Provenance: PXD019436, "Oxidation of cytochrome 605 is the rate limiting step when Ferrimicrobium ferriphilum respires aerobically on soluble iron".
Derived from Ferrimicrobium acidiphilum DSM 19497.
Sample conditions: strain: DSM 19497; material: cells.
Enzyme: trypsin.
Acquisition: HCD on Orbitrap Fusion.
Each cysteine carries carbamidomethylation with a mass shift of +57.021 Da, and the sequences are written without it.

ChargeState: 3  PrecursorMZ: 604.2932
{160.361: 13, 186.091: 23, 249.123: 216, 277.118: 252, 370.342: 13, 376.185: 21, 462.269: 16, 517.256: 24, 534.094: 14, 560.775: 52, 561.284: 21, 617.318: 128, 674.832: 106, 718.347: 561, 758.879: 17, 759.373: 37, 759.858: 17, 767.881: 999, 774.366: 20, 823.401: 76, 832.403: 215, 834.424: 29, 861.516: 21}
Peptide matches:
1) FEVSDLSEIEAEMRR, 0.99
Precursor error: +0.6 ppm; Explained intensity: 94%; Bond coverage: 7 of 14; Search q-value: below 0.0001; From protein: Threonine--tRNA ligase (thrZ, A0A0D8FXE8); Organism: Ferrimicrobium acidiphilum; Neutral mass: 1809.858 Da
Peak assignments:
  249.12 a2+
  277.12 b2+
  376.19 b3+
  517.26 y8++
  560.78 y9++
  617.32 y10++
  674.83 y11++
  718.35 y12++
  758.88 y13-H2O++
  759.37 y13-NH3++
  767.88 y13++
  823.40 y14-H2O++
  832.40 y14++